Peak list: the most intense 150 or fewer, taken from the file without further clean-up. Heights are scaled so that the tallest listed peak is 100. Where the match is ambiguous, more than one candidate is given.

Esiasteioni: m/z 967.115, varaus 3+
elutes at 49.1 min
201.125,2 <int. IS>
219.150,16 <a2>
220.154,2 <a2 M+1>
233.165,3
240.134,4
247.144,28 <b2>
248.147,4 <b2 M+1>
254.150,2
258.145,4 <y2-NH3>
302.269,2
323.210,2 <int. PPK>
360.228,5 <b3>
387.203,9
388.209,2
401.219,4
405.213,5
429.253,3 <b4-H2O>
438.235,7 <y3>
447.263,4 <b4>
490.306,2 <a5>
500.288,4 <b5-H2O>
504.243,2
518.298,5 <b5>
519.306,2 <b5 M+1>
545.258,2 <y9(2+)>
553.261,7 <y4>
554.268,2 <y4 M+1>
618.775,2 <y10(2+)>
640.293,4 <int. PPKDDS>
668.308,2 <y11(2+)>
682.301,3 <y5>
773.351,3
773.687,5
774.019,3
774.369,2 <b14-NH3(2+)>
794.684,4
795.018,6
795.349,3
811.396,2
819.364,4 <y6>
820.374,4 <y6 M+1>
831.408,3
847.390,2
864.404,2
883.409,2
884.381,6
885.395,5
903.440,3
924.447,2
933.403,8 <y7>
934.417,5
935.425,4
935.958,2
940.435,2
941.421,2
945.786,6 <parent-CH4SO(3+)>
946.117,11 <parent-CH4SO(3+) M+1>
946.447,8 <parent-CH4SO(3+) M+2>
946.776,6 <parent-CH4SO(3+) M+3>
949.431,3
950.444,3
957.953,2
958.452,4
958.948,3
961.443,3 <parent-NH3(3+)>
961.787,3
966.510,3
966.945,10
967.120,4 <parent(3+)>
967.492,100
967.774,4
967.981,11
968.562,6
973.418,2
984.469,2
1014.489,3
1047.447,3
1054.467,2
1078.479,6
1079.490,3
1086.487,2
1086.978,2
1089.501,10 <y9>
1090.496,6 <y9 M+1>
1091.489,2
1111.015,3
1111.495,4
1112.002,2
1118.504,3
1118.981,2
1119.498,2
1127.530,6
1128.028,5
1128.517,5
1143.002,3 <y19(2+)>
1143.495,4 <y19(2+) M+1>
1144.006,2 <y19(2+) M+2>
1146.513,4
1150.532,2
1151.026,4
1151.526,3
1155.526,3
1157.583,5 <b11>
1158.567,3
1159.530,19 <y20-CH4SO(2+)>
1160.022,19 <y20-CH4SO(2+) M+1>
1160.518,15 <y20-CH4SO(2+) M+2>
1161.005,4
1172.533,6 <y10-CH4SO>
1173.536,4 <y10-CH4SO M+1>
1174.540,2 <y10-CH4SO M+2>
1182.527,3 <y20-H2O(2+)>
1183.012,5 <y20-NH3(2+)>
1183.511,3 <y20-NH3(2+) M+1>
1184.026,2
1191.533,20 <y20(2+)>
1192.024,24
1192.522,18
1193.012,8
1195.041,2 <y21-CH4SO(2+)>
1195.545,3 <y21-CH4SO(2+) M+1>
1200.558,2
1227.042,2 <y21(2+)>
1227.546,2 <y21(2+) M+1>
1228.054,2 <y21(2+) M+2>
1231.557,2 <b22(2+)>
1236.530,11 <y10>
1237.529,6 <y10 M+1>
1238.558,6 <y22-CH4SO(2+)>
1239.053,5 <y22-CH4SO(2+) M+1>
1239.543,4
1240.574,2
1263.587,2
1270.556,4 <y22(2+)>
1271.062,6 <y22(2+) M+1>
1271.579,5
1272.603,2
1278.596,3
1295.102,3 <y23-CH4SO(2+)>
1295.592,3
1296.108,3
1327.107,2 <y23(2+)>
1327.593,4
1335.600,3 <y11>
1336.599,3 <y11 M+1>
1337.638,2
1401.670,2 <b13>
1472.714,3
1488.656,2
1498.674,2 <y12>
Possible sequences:
1) VFISAPPKDDSPM(ox)YVM(ox)GVNHEDYQK (99%)
Elemental formula: C128H191N31O42S2
Theoretical neutral mass: 2898.3204 Da
Explained intensity: 46%
Bond coverage: 15 of 24
Protein match: Glyceraldehyde 3-phosphate dehydrogenase alternative name: imm downregulated 12 (GAP, D7FMT2)
Position in protein: 92-116
Organism: Ectocarpus siliculosus
Stretches of unproven order: V1-F2, P7-S11, P12-M13, G17-V18, Y23-K25

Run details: The biological material was derived from Ectocarpus siliculosus. Experimental condition: strain: Ec32; material: histones from isolated nuclei; extract: acid-extracted histones, SDS-PAGE gel band, protease digest. The enzyme used for digestion was trypsin. Peptides were fragmented with HCD and the spectra were recorded on Q Exactive HF-X.